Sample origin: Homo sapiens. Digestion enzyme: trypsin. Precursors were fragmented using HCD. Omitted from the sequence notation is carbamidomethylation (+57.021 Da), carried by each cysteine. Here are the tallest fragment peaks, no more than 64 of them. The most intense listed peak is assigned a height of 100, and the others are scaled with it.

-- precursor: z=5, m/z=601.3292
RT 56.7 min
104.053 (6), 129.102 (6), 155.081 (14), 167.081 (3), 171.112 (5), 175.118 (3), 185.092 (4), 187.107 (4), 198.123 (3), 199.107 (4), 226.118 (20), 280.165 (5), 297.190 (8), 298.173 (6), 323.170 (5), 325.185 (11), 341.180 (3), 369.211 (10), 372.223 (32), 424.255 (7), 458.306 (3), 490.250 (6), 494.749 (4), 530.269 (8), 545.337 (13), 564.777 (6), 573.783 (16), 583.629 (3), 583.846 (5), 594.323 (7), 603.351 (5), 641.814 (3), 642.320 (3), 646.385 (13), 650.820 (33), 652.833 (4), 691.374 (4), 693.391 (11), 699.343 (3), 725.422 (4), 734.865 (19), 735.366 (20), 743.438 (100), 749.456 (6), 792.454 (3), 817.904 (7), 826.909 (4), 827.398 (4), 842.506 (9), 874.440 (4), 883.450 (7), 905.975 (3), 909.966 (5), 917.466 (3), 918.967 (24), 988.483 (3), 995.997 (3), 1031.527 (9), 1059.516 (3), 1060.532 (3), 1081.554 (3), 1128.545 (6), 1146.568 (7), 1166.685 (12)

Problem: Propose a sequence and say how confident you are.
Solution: KHLHSGQEAASPGPAPSLAPGAVVPTSVIAR (0.99)

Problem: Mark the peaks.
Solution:
* 743.438 = y7+
* 650.820 = b13++
* 372.223 = y7++
* 918.967 = b19++
* 735.366 = b15++ 13C
* 226.118 = int. GPA
* 734.865 = b15++
* 573.783 = b11++
* 155.081 = int. PG
* 545.337 = y5+
* 646.385 = y6+
* 1166.685 = y12+
* 325.185 = int. PGAV
* 369.211 = int. APSL
* 1031.527 = b22++
* 842.506 = y8+
* 530.269 = b10++
* 817.904 = b17-H2O++
* 1146.568 = b11+
* 883.450 = b18++
* 424.255 = int. PGAVV
* 298.173 = int. PSL
* 564.777 = b11-H2O++
* 490.250 = b15+++
* 1128.545 = b11-H2O+
* 171.112 = int. AV
* 280.165 = int. PSL-H2O
* 323.170 = int. PGPA
* 909.966 = b19-H2O++
* 583.846 = y12++
* 185.092 = int. SP
* 725.422 = y7-H2O+
* 874.440 = b18-H2O++
* 199.107 = int. PT
* 187.107 = int. SV
* 826.909 = b17++
* 494.749 = b9++
* 642.320 = b13-H2O++ 13C
* 175.118 = y1+
* 995.997 = b21++
* 167.081 = int. SP-H2O
* 641.814 = b13-H2O++
* 988.483 = b9+
* 699.343 = b14++
* 458.306 = y4+